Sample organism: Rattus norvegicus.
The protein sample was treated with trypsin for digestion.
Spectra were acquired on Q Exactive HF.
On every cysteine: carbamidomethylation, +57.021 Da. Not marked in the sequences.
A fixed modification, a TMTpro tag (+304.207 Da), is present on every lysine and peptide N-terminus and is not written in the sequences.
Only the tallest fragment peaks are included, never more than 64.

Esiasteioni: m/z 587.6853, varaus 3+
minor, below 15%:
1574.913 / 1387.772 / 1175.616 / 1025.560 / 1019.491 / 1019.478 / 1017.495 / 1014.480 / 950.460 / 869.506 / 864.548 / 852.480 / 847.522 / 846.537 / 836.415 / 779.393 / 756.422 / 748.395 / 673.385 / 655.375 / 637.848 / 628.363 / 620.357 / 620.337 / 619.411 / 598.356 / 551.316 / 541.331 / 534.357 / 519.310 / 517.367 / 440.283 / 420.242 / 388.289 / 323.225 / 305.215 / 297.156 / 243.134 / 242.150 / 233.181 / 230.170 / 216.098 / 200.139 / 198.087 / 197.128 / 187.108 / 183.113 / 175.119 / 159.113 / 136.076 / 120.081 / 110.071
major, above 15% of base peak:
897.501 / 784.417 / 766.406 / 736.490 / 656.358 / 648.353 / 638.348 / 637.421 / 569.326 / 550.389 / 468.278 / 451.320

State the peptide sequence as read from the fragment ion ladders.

The neutral mass calculated from the precursor m/z 587.6853 and charge 3+ is 1760.034 Da.

y fragments, read from the C-terminus, starting with one water and one proton (19.018):
y1 451.320: +432.302 = K(+304.21)
y2 550.389: +99.069 = V
y3 637.421: +87.032 = S
y4 736.490: +99.069 = V
y5 864.548: +128.058 = Q
The whole peptide (MH+) lies 896.49 above the last y ion, matching residues left unassigned

Start at 1.007 (a proton) and follow the b series from the N-terminus:
b1 468.278: +467.271 = Y with the terminal +304.21
b2 569.326: +101.048 = T
b3 656.358: +87.032 = S
b4 784.417: +128.059 = Q
b5 897.501: +113.084 = L/I
b6 1025.560: +128.059 = Q

The peptide YTSQLQVSVK is the match, with a theoretical mass of 1760.033 Da. The masses do not tell L from I, so that choice is not read from the ladders.

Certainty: 99%
Peak identities: 136.076 = immonium Y, 159.113 = internal VS-CO, 187.108 = internal VS, 198.087 = internal SQ-H2O, 216.098 = internal SQ, 242.150 = internal QL, 305.215 = intact tag, 440.283 = a1+, 451.320 = y1+, 468.278 = b1+, 541.331 = a2+, 550.389 = y2+, 551.316 = b2-H2O+, 569.326 = b2+, 619.411 = y3-H2O+, 628.363 = a3+, 637.421 = y3+, 638.348 = b3-H2O+, 656.358 = b3+, 736.490 = y4+, 756.422 = a4+, 766.406 = b4-H2O+, 784.417 = b4+, 846.537 = y5-H2O+, 847.522 = y5-NH3+, 864.548 = y5+, 869.506 = a5+, 897.501 = b5+, 1025.560 = b6+